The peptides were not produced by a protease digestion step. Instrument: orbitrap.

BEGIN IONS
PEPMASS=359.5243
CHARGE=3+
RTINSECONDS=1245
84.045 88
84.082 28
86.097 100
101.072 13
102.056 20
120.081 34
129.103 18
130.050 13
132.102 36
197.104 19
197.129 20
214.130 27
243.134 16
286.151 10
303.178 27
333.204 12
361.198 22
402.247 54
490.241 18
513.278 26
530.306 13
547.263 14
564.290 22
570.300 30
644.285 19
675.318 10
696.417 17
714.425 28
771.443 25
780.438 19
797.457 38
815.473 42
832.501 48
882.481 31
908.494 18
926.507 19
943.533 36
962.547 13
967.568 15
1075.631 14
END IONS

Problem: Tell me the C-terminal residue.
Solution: Glutamine (Q)

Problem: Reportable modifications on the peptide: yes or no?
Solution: None to report.

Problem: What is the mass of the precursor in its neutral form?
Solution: First m/z − 1.00728, then × 3: 1075.551 Da.

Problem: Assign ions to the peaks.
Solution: y(2) = 303.178; y(3) = 402.247; y(4) = 530.306; b(2) = 214.130; b(3) = 361.198; b(4) = 490.241; b(5) = 547.263; b(6) = 675.318; y(1)-NH3 = 130.050; y(2)-NH3 = 286.151; y(4)-NH3 = 513.278; y(5)-NH3 = 570.300; b(2)-NH3 = 197.104; a(3) = 333.204; E-H2O immonium = 84.045; Q immonium = 101.072; E immonium = 102.056; F immonium = 120.081

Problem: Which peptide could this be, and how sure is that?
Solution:
1. GRFEGQVRQ	99%